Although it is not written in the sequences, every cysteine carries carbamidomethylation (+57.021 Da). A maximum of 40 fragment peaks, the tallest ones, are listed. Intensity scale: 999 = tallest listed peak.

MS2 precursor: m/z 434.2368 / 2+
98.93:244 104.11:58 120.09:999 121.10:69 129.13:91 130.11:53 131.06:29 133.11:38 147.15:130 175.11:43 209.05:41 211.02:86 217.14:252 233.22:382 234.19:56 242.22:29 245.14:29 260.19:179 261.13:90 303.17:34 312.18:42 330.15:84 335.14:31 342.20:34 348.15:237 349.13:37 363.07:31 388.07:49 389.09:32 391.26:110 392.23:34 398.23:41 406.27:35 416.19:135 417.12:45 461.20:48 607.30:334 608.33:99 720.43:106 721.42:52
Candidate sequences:
- M[Oxidation]LSLM[Oxidation]LK | confident
Modified residues: oxidation on M1 and oxidation on M5
Chemical formula: C37H70N8O11S2
Matched intensity: 60%
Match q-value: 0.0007
Species: Trypanosoma brucei
Precursor neutral mass: 866.459 Da
Peak annotations:
- a1, 120.09
- y1-H2O, 129.13
- y1, 147.15
- a2, 233.22
- y2-H2O, 242.22
- y2, 260.19
- b2, 261.13
- b3-H2O, 330.15
- b3, 348.15
- b4, 461.20
- y5, 607.30
- y6, 720.43

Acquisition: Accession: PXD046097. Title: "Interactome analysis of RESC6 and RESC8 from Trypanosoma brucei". Material from Trypanosoma brucei was analysed. Conditions of this sample: strain: procyclic form 29-13; material: mitochondrial extract; extract: streptavidin pulldown of biotinylated proteins; genotype: parental (no TurboID). Proteins were digested with trypsin. Instrument used: Orbitrap Fusion Lumos. Fragmentation used: HCD. Fragment m/z values are accurate only to about 0.5.